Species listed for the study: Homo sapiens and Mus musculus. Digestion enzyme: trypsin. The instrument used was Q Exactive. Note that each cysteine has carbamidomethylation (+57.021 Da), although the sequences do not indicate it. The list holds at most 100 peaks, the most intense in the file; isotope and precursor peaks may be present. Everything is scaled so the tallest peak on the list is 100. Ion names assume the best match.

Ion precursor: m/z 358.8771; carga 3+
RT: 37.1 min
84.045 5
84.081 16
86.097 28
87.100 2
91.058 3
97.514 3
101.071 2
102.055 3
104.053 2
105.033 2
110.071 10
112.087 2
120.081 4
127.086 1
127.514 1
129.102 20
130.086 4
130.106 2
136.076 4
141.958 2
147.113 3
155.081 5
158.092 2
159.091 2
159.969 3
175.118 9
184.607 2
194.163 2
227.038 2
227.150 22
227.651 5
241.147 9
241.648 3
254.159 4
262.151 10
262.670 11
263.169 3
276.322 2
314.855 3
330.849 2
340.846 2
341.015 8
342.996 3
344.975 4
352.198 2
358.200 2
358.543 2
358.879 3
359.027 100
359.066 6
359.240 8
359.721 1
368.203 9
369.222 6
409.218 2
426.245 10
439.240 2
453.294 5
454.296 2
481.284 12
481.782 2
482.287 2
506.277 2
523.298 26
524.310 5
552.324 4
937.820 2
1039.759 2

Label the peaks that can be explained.
m/z 175.118: y1 +R
m/z 369.222: y3 +PP
m/z 426.245: y4 +G
m/z 523.298: y5 +P
m/z 262.151: y5++
m/z 254.159: b2 +PR
m/z 368.203: b3 +N
m/z 184.607: b3++
m/z 481.284: b4 +L
m/z 241.147: b4++
m/z 552.324: b5 +A
m/z 158.092: y1-NH3
m/z 352.198: y3-NH3
m/z 409.218: y4-NH3
m/z 506.277: y5-NH3
m/z 453.294: a4
m/z 358.879: parent+++
m/z 127.086: internal-PG-CO
m/z 155.081: internal-PG
m/z 86.097: L/I immonium
m/z 112.087: R-NH3 immonium
m/z 87.100: L/I immonium isotope
m/z 241.648: b4++ isotope
m/z 454.296: a4 isotope
m/z 482.287: b4 isotope

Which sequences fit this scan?
PRNLAPGPPR - firm, 99%

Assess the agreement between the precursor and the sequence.
With a calculated m/z of 358.8771, the error comes to +0.1 ppm.

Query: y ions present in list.
y1, y3, y4 and y5.